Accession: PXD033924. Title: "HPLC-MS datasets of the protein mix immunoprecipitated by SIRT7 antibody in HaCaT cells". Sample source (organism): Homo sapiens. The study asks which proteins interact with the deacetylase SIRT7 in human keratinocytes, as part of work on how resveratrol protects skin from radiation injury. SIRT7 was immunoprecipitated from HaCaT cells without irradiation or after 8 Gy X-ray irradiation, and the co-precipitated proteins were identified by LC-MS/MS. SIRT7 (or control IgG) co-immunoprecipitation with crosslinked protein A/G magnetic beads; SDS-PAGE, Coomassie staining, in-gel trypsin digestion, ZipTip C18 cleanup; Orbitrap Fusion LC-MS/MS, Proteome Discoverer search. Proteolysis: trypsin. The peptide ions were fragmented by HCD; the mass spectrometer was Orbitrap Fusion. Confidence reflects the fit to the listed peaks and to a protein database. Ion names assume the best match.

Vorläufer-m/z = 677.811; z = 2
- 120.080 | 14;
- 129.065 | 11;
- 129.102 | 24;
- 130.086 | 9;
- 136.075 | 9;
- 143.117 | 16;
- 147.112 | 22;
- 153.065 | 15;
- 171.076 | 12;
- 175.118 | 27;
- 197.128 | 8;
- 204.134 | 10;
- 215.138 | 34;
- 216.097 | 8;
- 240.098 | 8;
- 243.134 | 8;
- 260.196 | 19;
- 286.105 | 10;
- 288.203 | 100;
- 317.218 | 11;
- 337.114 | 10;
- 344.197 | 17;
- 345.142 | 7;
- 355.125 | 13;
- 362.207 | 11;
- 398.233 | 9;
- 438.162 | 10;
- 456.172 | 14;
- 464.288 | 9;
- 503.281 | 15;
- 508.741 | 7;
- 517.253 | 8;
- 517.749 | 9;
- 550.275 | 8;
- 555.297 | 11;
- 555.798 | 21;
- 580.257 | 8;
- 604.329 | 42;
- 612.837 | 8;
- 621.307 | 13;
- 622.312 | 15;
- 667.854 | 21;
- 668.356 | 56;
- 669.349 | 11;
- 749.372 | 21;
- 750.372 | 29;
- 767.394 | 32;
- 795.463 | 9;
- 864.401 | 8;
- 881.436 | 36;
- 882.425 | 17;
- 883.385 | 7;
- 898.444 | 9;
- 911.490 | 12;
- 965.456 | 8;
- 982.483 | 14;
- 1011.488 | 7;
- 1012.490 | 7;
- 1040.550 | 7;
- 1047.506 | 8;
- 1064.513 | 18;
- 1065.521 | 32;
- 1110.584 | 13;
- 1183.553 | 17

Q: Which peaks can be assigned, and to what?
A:
y(1) +K 147.112
y(2) +L 260.196
y(4) +NE 503.281
y(5) +T 604.329
y(6) +Y 767.394
y(7) +N 881.436
y(8) +T 982.483
b(3) +[Gln->pyro-Glu]-QSS 286.105
y(1)-H2O 129.102
y(1)-NH3 130.086
y(6)-NH3 750.372
y(7)-NH3 864.401
y(8)-NH3 965.456
b(4)-H2O 355.125
b(5)-H2O 456.172
a(2) 171.076
internal TNE 345.142
Imm-Y 136.075

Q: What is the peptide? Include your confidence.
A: [Gln->pyro-Glu]-QSSSTNYTNELK - 99%

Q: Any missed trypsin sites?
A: Count: 0.